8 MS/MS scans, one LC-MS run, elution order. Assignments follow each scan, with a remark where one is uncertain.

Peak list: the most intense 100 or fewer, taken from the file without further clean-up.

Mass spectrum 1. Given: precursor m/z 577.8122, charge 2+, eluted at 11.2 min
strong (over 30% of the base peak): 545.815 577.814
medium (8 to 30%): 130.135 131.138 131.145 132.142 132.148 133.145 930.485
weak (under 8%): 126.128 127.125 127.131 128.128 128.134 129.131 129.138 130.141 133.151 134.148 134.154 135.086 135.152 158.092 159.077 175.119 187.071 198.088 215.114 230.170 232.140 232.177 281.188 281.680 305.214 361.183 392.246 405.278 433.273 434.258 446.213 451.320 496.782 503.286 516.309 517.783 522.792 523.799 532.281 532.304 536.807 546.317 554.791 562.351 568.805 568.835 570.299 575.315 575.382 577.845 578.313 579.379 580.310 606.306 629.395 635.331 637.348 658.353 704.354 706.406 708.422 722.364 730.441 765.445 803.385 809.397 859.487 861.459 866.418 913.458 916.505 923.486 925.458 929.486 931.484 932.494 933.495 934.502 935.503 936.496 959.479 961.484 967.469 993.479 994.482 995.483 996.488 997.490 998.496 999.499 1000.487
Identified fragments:
* 175.119 = y1 +R
* 232.140 = y2 +G
* 361.183 = y3 +E
* 575.315 = y5 +IT
* 433.273 = b1 +[TMTpro]-Q
* 580.310 = b2 +M[Oxidation]
* 923.486 = b5 +ITE
* 158.092 = y1-NH3
* 215.114 = y2-NH3
* 658.353 = y6-CH4SO
* 516.309 = b2-CH4SO
* 629.395 = b3-CH4SO
* 730.441 = b4-CH4SO
* 859.487 = b5-CH4SO
* 916.505 = b6-CH4SO
* 405.278 = a1
* 545.815 = parent-CH4SO²⁺
* 568.805 = parent-H2O²⁺
* 577.814 = parent²⁺
* 305.214 = intact tag
* 126.128 = tag reporter
* 127.125 = tag reporter
* 127.131 = tag reporter
* 128.128 = tag reporter
* 128.134 = tag reporter
* 129.131 = tag reporter
* 129.138 = tag reporter
* 130.135 = tag reporter
* 130.141 = tag reporter
* 131.138 = tag reporter
* 131.145 = tag reporter
* 132.142 = tag reporter
* 132.148 = tag reporter
* 133.145 = tag reporter
* 133.151 = tag reporter
* 134.148 = tag reporter
* 134.154 = tag reporter
* 135.152 = tag reporter
* 546.317 = parent-CH4SO²⁺ M+1
* 578.313 = parent²⁺ M+1
Best candidate: [TMTpro]-QM[Oxidation]ITEGR (prob. 45%); or none of these (prob. 55%)

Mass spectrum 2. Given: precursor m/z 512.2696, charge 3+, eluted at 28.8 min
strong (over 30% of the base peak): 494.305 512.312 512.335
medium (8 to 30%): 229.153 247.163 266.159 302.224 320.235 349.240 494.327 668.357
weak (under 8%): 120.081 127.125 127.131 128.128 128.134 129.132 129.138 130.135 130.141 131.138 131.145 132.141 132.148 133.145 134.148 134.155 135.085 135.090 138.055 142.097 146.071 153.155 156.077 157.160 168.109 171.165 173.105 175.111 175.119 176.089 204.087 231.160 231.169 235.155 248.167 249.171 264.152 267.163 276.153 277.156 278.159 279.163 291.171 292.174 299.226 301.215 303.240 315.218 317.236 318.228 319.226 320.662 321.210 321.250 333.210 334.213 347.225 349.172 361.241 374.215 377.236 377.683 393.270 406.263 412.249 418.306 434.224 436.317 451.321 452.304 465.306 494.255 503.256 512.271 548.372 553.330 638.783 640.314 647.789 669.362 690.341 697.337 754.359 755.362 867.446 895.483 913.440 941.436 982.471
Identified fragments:
* 175.119 = y1 +R
* 374.215 = y3 +QA
* 503.256 = y4 +E
* 640.314 = y5 +H
* 320.662 = y5²⁺
* 697.337 = y6 +G
* 349.172 = y6²⁺
* 754.359 = y7 +G
* 377.683 = y7²⁺
* 867.446 = y8 +L
* 434.224 = y8²⁺
* 982.471 = y9 +D
* 406.263 = b1 +[TMTpro]-T
* 553.330 = b2 +F
* 668.357 = b3 +D
* 895.483 = b6 +LGG
* 512.271 = parent³⁺
* 120.081 = Imm-F
* 127.125 = tag reporter
* 127.131 = tag reporter
* 128.128 = tag reporter
* 128.134 = tag reporter
* 129.132 = tag reporter
* 129.138 = tag reporter
* 130.135 = tag reporter
* 130.141 = tag reporter
* 131.138 = tag reporter
* 131.145 = tag reporter
* 132.141 = tag reporter
* 132.148 = tag reporter
* 133.145 = tag reporter
* 134.148 = tag reporter
* 134.155 = tag reporter
* 669.362 = b3 M+1
* 755.362 = y7 M+1
Best candidate: [TMTpro]-TFDLGGHEQAR (prob. 90%)
Modifications: a TMTpro tag on the N-terminus
Calculated monoisotopic mass: 1533.7860 Da
Protein match: Small COPII coat GTPase SAR1A (Sar1a, P36536)
Position in protein: 73-83
Order not fixed by the main ion series: Q9-A10

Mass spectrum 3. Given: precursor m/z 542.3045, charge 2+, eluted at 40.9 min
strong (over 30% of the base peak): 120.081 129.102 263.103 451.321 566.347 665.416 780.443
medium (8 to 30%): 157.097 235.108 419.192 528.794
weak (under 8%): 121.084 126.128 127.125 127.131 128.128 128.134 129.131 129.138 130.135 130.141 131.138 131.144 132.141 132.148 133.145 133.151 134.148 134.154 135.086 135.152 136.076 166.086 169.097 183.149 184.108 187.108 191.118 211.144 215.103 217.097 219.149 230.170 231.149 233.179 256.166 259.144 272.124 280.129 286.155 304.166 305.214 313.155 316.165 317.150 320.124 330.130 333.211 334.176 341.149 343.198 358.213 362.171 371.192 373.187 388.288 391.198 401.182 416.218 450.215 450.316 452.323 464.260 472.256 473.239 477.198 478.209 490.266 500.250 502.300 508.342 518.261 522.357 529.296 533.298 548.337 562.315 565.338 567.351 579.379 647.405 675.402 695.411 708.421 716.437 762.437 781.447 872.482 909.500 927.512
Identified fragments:
* 451.321 = y1 +K[TMTpro]
* 566.347 = y2 +D
* 665.416 = y3 +V
* 780.443 = y4 +D
* 927.512 = y5 +F
* 464.260 = y5²⁺
* 157.097 = b2 +GV
* 304.166 = b3 +F
* 419.192 = b4 +D
* 518.261 = b5 +V
* 548.337 = y2-H2O
* 647.405 = y3-H2O
* 762.437 = y4-H2O
* 909.500 = y5-H2O
* 286.155 = b3-H2O
* 401.182 = b4-H2O
* 500.250 = b5-H2O
* 391.198 = a4
* 490.266 = a5
* 533.298 = parent-H2O²⁺
* 187.108 = DV-CO internal
* 215.103 = DV internal
* 235.108 = FD-CO internal
* 263.103 = FD internal
* 330.130 = DVD internal
* 362.171 = VFD internal
* 477.198 = FDVD internal
* 120.081 = Imm-F
* 305.214 = intact tag
* 126.128 = tag reporter
* 127.125 = tag reporter
* 127.131 = tag reporter
* 128.128 = tag reporter
* 128.134 = tag reporter
* 129.131 = tag reporter
* 129.138 = tag reporter
* 130.135 = tag reporter
* 130.141 = tag reporter
* 131.138 = tag reporter
* 131.144 = tag reporter
* 132.141 = tag reporter
* 132.148 = tag reporter
* 133.145 = tag reporter
* 133.151 = tag reporter
* 134.148 = tag reporter
* 134.154 = tag reporter
* 135.152 = tag reporter
* 121.084 = Imm-F M+1
* 452.323 = y1 M+1
* 567.351 = y2 M+1
* 781.447 = y4 M+1
Best candidate: GVFDVDK[TMTpro] (prob. 98%)
Modifications: a TMTpro tag on K7
Calculated monoisotopic mass: 1082.5933 Da
Protein match: Succinyl-CoA:3-ketoacid coenzyme A transferase 1, mitochondrial (Oxct1, Q9D0K2)
Position in protein: 474-480
Order not fixed by the main ion series: G1-V2

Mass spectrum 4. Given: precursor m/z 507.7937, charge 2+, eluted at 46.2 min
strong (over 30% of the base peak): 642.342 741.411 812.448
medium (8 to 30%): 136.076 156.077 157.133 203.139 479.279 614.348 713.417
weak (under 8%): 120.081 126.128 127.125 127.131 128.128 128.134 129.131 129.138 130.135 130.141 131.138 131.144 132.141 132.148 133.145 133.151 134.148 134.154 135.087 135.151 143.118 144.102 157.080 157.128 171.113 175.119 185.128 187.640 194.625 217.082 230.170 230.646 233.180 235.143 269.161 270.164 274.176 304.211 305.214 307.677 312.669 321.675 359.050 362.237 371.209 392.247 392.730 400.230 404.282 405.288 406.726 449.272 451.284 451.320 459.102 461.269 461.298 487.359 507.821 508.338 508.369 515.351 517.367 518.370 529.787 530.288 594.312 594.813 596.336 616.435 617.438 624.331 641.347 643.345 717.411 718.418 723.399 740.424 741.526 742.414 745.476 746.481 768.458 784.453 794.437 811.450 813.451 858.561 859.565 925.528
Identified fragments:
* 203.139 = y2 +LA
* 274.176 = y3 +A
* 392.247 = b1 +[TMTpro]-S
* 479.279 = b2 +S
* 642.342 = b3 +Y
* 741.411 = b4 +V
* 812.448 = b5 +A
* 925.528 = b6 +L
* 185.128 = y2-H2O
* 461.269 = b2-H2O
* 624.331 = b3-H2O
* 723.399 = b4-H2O
* 794.437 = b5-H2O
* 451.284 = a2
* 614.348 = a3
* 713.417 = a4
* 784.453 = a5
* 143.118 = VA-CO internal
* 171.113 = VA internal
* 136.076 = Imm-Y
* 305.214 = intact tag
* 126.128 = tag reporter
* 127.125 = tag reporter
* 127.131 = tag reporter
* 128.128 = tag reporter
* 128.134 = tag reporter
* 129.131 = tag reporter
* 129.138 = tag reporter
* 130.135 = tag reporter
* 130.141 = tag reporter
* 131.138 = tag reporter
* 131.144 = tag reporter
* 132.141 = tag reporter
* 132.148 = tag reporter
* 133.145 = tag reporter
* 133.151 = tag reporter
* 134.148 = tag reporter
* 134.154 = tag reporter
* 135.151 = tag reporter
* 643.345 = b3 M+1
* 742.414 = b4 M+1
* 813.451 = b5 M+1
Best candidate: [TMTpro]-SSYVALA (prob. 98%)
Modifications: a TMTpro tag on the N-terminus
Calculated monoisotopic mass: 1013.5718 Da
Protein match: Neurexin-1 (Nrxn1, Q9CS84)
Position in protein: 920-926
Order not fixed by the main ion series: none

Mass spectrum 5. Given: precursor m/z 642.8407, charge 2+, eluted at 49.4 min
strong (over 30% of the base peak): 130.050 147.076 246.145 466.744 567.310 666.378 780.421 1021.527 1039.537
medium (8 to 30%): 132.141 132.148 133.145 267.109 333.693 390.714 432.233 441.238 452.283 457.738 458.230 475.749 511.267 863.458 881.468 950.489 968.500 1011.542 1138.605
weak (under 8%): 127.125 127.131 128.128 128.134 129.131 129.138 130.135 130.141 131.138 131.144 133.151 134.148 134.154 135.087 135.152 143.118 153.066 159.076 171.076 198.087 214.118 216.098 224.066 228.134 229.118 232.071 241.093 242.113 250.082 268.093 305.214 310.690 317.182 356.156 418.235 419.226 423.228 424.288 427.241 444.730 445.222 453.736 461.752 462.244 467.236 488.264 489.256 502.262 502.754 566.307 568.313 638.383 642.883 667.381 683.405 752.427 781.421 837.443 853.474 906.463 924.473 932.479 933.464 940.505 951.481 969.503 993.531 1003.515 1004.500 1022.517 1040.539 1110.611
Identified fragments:
* 147.076 = y1 +Q
* 246.145 = y2 +V
* 317.182 = y3 +A
* 452.283 = b1 +[TMTpro]-F
* 567.310 = b2 +D
* 666.378 = b3 +V
* 780.421 = b4 +N
* 881.468 = b5 +T
* 968.500 = b6 +S
* 1039.537 = b7 +A
* 1138.605 = b8 +V
* 228.134 = y2-H2O
* 229.118 = y2-NH3
* 863.458 = b5-H2O
* 950.489 = b6-H2O
* 951.481 = b6-NH3
* 1021.527 = b7-H2O
* 1022.517 = b7-NH3
* 424.288 = a1
* 638.383 = a3
* 752.427 = a4
* 853.474 = a5
* 940.505 = a6
* 1011.542 = a7
* 1110.611 = a8
* 159.076 = SA internal
* 198.087 = NT-H2O internal
* 214.118 = VN internal
* 216.098 = NT internal
* 305.214 = intact tag
* 127.125 = tag reporter
* 127.131 = tag reporter
* 128.128 = tag reporter
* 128.134 = tag reporter
* 129.131 = tag reporter
* 129.138 = tag reporter
* 130.135 = tag reporter
* 130.141 = tag reporter
* 131.138 = tag reporter
* 131.144 = tag reporter
* 132.141 = tag reporter
* 132.148 = tag reporter
* 133.145 = tag reporter
* 133.151 = tag reporter
* 134.148 = tag reporter
* 134.154 = tag reporter
* 135.152 = tag reporter
* 568.313 = b2 M+1
* 667.381 = b3 M+1
* 781.421 = b4 M+1
* 969.503 = b6 M+1
* 1040.539 = b7 M+1
Best candidate: [TMTpro]-FDVNTSAVQ (prob. 99%)
Modifications: a TMTpro tag on the N-terminus
Calculated monoisotopic mass: 1283.6682 Da
Order not fixed by the main ion series: none

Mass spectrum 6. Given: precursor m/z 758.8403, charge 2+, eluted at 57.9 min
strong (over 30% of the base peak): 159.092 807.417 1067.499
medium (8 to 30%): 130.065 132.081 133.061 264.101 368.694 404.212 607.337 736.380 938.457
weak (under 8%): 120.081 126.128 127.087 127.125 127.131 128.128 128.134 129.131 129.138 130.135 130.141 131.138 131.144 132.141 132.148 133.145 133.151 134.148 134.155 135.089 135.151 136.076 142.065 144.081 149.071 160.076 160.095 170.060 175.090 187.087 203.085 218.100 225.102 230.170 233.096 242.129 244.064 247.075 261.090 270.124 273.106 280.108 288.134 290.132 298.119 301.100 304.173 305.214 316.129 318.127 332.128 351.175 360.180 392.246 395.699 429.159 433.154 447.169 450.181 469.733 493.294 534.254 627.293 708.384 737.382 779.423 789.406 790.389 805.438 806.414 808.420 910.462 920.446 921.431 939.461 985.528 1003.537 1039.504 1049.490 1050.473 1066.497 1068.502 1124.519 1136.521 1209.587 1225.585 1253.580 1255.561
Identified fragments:
* 264.101 = y2 +MN
* 450.181 = y3 +W
* 392.246 = b1 +[TMTpro]-S
* 493.294 = b2 +T
* 607.337 = b3 +N
* 736.380 = b4 +E
* 807.417 = b5 +A
* 938.457 = b6 +M
* 1067.499 = b7 +E
* 1253.580 = b8 +W
* 247.075 = y2-NH3
* 433.154 = y3-NH3
* 789.406 = b5-H2O
* 790.389 = b5-NH3
* 920.446 = b6-H2O
* 921.431 = b6-NH3
* 1049.490 = b7-H2O
* 1050.473 = b7-NH3
* 708.384 = a4
* 779.423 = a5
* 910.462 = a6
* 1039.504 = a7
* 1225.585 = a8
* 175.090 = AM-CO internal
* 203.085 = AM internal
* 233.096 = ME-CO internal
* 261.090 = ME internal
* 288.134 = EW-CO internal
* 290.132 = WM-CO internal
* 298.119 = EW-H2O internal
* 316.129 = EW internal
* 318.127 = WM internal
* 332.128 = EAM internal
* 429.159 = MEW-H2O internal
* 447.169 = MEW internal
* 159.092 = Imm-W
* 305.214 = intact tag
* 126.128 = tag reporter
* 127.125 = tag reporter
* 127.131 = tag reporter
* 128.128 = tag reporter
* 128.134 = tag reporter
* 129.131 = tag reporter
* 129.138 = tag reporter
* 130.135 = tag reporter
* 130.141 = tag reporter
* 131.138 = tag reporter
* 131.144 = tag reporter
* 132.141 = tag reporter
* 132.148 = tag reporter
* 133.145 = tag reporter
* 133.151 = tag reporter
* 134.148 = tag reporter
* 134.155 = tag reporter
* 135.151 = tag reporter
* 160.095 = Imm-W M+1
* 737.382 = b4 M+1
* 808.420 = b5 M+1
* 939.461 = b6 M+1
* 1068.502 = b7 M+1
Best candidate: [TMTpro]-STNEAMEWMN (prob. 99%)
Modifications: a TMTpro tag on the N-terminus
Calculated monoisotopic mass: 1515.6659 Da
Protein match: Heat shock 70 kDa protein 4 (Hspa4, Q61316)
Position in protein: 738-747
Order not fixed by the main ion series: M9-N10

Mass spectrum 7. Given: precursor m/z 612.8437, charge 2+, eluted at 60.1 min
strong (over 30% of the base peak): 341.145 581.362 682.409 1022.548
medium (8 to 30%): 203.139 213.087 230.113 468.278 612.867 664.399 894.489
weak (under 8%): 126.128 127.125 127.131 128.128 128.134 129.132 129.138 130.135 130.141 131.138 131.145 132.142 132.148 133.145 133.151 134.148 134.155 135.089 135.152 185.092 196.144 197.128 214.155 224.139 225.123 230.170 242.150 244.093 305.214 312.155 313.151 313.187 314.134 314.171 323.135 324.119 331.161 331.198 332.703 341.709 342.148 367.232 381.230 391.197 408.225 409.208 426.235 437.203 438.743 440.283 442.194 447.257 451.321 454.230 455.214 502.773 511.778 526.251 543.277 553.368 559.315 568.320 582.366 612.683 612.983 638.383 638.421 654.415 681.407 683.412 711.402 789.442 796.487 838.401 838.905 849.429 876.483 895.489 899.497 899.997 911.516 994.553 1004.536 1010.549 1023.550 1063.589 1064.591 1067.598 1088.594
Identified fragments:
* 203.139 = y2 +LA
* 331.198 = y3 +Q
* 543.277 = y5 +PD
* 468.278 = b1 +[TMTpro]-Y
* 581.362 = b2 +I
* 682.409 = b3 +T
* 894.489 = b5 +PD
* 1022.548 = b6 +Q
* 313.187 = y3-H2O
* 314.171 = y3-NH3
* 526.251 = y5-NH3
* 664.399 = b3-H2O
* 876.483 = b5-H2O
* 1004.536 = b6-H2O
* 440.283 = a1
* 553.368 = a2
* 654.415 = a3
* 994.553 = a6
* 185.092 = PD-CO internal
* 213.087 = PD internal
* 214.155 = QL-CO internal
* 242.150 = QL internal
* 244.093 = DQ internal
* 314.134 = TPD internal
* 341.145 = PDQ internal
* 442.194 = TPDQ internal
* 454.230 = PDQL internal
* 305.214 = intact tag
* 126.128 = tag reporter
* 127.125 = tag reporter
* 127.131 = tag reporter
* 128.128 = tag reporter
* 128.134 = tag reporter
* 129.132 = tag reporter
* 129.138 = tag reporter
* 130.135 = tag reporter
* 130.141 = tag reporter
* 131.138 = tag reporter
* 131.145 = tag reporter
* 132.142 = tag reporter
* 132.148 = tag reporter
* 133.145 = tag reporter
* 133.151 = tag reporter
* 134.148 = tag reporter
* 134.155 = tag reporter
* 135.152 = tag reporter
* 342.148 = PDQ internal M+1
* 582.366 = b2 M+1
* 683.412 = b3 M+1
* 895.489 = b5 M+1
* 1023.550 = b6 M+1
Best candidate: [TMTpro]-YITPDQLA (prob. 98%)
Modifications: a TMTpro tag on the N-terminus
Calculated monoisotopic mass: 1223.6722 Da
Protein match: Alpha-enolase (Eno1, P17182)
Position in protein: 270-277
Order not fixed by the main ion series: P4-D5, L7-A8

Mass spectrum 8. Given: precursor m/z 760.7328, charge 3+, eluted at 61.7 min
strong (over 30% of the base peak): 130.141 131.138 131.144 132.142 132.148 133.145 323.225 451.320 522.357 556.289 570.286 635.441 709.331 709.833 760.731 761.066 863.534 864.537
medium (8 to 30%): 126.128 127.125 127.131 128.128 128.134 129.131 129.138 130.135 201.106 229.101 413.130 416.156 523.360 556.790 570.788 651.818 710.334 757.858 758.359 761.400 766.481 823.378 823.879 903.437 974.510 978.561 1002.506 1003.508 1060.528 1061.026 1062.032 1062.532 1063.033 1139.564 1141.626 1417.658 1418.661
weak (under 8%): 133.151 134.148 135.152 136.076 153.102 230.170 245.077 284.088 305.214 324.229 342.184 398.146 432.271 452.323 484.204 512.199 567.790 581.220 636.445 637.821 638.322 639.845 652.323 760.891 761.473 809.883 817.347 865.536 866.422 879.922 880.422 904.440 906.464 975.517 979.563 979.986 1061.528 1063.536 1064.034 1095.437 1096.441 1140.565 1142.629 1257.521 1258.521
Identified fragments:
* 451.320 = y1 +K[TMTpro]
* 522.357 = y2 +A
* 635.441 = y3 +I
* 766.481 = y4 +M
* 863.534 = y5 +P
* 432.271 = y5²⁺
* 978.561 = y6 +D
* 1141.626 = y7 +Y
* 639.845 = y8²⁺ +H
* 903.437 = b6
* 1002.506 = b7 +V
* 1139.564 = b8 +H
* 570.286 = b8²⁺
* 651.818 = b9²⁺ +Y
* 1417.658 = b10 +D
* 709.331 = b10²⁺
* 757.858 = b11²⁺ +P
* 823.378 = b12²⁺ +M
* 879.922 = b13²⁺ +I
* 974.510 = a7
* 760.731 = parent³⁺
* 201.106 = PM-CO internal
* 229.101 = PM internal
* 245.077 = DE internal
* 342.184 = PMI internal
* 416.156 = HYD internal
* 136.076 = Imm-Y
* 305.214 = intact tag
* 126.128 = tag reporter
* 127.125 = tag reporter
* 127.131 = tag reporter
* 128.128 = tag reporter
* 128.134 = tag reporter
* 129.131 = tag reporter
* 129.138 = tag reporter
* 130.135 = tag reporter
* 130.141 = tag reporter
* 131.138 = tag reporter
* 131.144 = tag reporter
* 132.142 = tag reporter
* 132.148 = tag reporter
* 133.145 = tag reporter
* 133.151 = tag reporter
* 134.148 = tag reporter
* 135.152 = tag reporter
* 452.323 = y1 M+1
* 523.360 = y2 M+1
* 570.788 = b8²⁺ M+1
* 636.445 = y3 M+1
* 652.323 = b9²⁺ M+1
* 709.833 = b10²⁺ M+1
* 710.334 = b10²⁺ M+2
* 758.359 = b11²⁺ M+1
* 761.066 = parent³⁺ M+1
* 761.400 = parent³⁺ M+2
* 823.879 = b12²⁺ M+1
* 864.537 = y5 M+1
* 865.536 = y5 M+2
* 880.422 = b13²⁺ M+1
* 904.440 = b6 M+1
* 975.517 = a7 M+1
* 979.563 = y6 M+1
* 1003.508 = b7 M+1
* 1140.565 = b8 M+1
* 1142.629 = y7 M+1
* 1418.661 = b10 M+1
Best candidate: [TMTpro]-Q[Ammonia-loss]GDEVSVHYDPMIAK[TMTpro] (prob. 65%); or none of these (prob. 35%)

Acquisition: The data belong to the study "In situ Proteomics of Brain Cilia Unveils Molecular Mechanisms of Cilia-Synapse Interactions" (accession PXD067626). Sample: Mus musculus. Proximity biotinylation with an Arl13b-TurboID knock-in mouse was used to map the proteome of primary cilia in brain and compare it with kidney cilia. Streptavidin-enriched biotinylated proteins from TurboID and control tissues were quantified by multiplexed TMTpro proteomics after high-pH fractionation. Conditions of this sample: extract: streptavidin-enriched biotinylated proteins; fraction: fraction 4. The peptides result from digestion with trypsin. How were the ions fragmented? By HCD.